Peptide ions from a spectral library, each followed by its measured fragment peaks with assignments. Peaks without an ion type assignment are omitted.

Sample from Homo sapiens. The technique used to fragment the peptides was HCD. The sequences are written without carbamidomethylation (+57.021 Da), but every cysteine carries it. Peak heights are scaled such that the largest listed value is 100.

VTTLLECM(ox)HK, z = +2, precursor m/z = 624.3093
129.102 / 14 "y1-18", 130.086 / 12 "y1-17", 147.113 / 13 "y1", 173.129 / 73 "a2", 175.108 / 14 "int TT-28", 183.113 / 45 "b2-18", 185.092 / 18 "int TT-18", 187.144 / 63 "int TL-28",
199.180 / 9 "int LL-28", 201.124 / 32 "b2", 203.103 / 15 "int TT", 215.139 / 31 "int TL", 227.175 / 9 "int LL", 266.162 / 19 "y2-18", 284.161 / 97 "b3-18", 284.172 / 34 "y2",
298.176 / 32 "int TTL-18", 302.171 / 15 "b3", 316.187 / 8 "int TTL", 367.209 / 16 "y3-64", 397.244 / 16 "b4-18", 415.255 / 8 "b4", 417.185 / 14 "y6^2+", 429.269 / 8 "int TTLL",
431.206 / 11 "y3", 473.727 / 15 "y7^2+", 515.248 / 8 "y8-18^2+", 524.247 / 16 "y8^2+", 527.239 / 35 "y4-64", 574.776 / 10 "y9^2+", 591.237 / 40 "y4", 656.281 / 47 "y5-64",
702.269 / 18 "y5-18", 720.280 / 67 "y5", 769.366 / 86 "y6-64", 815.351 / 8 "y6-18", 833.364 / 100 "y6", 882.450 / 37 "y7-64", 946.448 / 36 "y7", 983.498 / 46 "y8-64",
1047.496 / 27 "y8", 1084.546 / 12 "y9-64"
How sure: high, 99%

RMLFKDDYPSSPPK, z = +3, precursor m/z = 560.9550
120.082 / 10 "imm. F", 129.103 / 56 "y1-18", 130.087 / 5 "y1-17", 136.077 / 44 "imm. Y", 147.114 / 12 "y1", 157.098 / 7 "int PS-28", 167.083 / 5 "int PS-18", 185.093 / 11 "int PS",
226.156 / 15 "y2-18", 244.167 / 46 "y2", 254.116 / 8 "int PSS-18", 272.126 / 5 "int PSS", 288.150 / 6 "b2", 306.673 / 32 "y6^2+", 323.209 / 12 "y3-18", 341.220 / 100 "y3",
373.237 / 8 "a3", 387.212 / 17 "b6-18^2+", 388.208 / 7 "y7^2+", 396.218 / 33 "b6^2+", 401.236 / 29 "b3", 410.242 / 4 "y4-18", 428.253 / 16 "y4", 453.731 / 47 "b7^2+",
515.286 / 16 "y5", 520.310 / 25 "a4", 526.261 / 4 "b8-18^2+", 535.264 / 22 "b8^2+", 548.304 / 60 "b4", 554.949 / 7 "prec-18^3+", 555.284 / 9 "prec-17^3+", 594.328 / 6 "y6-18",
612.339 / 100 "y6", 618.302 / 4 "b10-18^2+", 618.804 / 4 "b10-18^2+ isotope", 661.816 / 15 "b11-18^2+", 662.319 / 15 "b11-18^2+ isotope", 670.823 / 18 "b11^2+", 676.402 / 18 "b5", 710.345 / 4 "b12-18^2+",
775.403 / 22 "y7", 791.425 / 12 "b6", 888.448 / 10 "b7-18", 890.427 / 14 "y8", 906.455 / 21 "b7", 1005.455 / 13 "y9", 1069.526 / 11 "b8"
How sure: high, 99%

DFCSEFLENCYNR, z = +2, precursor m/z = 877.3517
133.043 / 48 "imm. C(cam)", 136.076 / 5 "imm. Y", 175.119 / 13 "y1", 217.082 / 5 "int SE", 220.075 / 5 "int CS-28", 230.059 / 6 "int CS-18", 235.108 / 48 "a2", 243.133 / 3 "int LE",
248.070 / 9 "int CS", 263.103 / 27 "b2", 272.137 / 3 "y2-17", 289.162 / 15 "y2", 359.102 / 17 "int CSE-18", 364.151 / 3 "int SEF", 377.112 / 16 "int CSE", 395.139 / 6 "a3",
423.133 / 40 "b3", 452.224 / 14 "y3", 510.168 / 3 "b4", 524.181 / 8 "int FCSE", 612.257 / 21 "y4", 621.197 / 14 "b5-18", 639.206 / 10 "b5", 709.271 / 6 "y5-17",
726.299 / 68 "y5", 786.275 / 8 "b6", 837.330 / 6 "y6-18", 838.318 / 8 "y6-17", 855.342 / 89 "y6", 951.402 / 9 "y7-17", 968.426 / 82 "y7", 1097.474 / 3 "y8-18",
1098.477 / 10 "y8-17", 1115.495 / 100 "y8", 1226.519 / 6 "y9-18", 1227.523 / 7 "y9-18 isotope", 1244.536 / 43 "y9", 1313.558 / 3 "y10-18", 1331.569 / 79 "y10", 1491.586 / 21 "y11"
How sure: high, 99%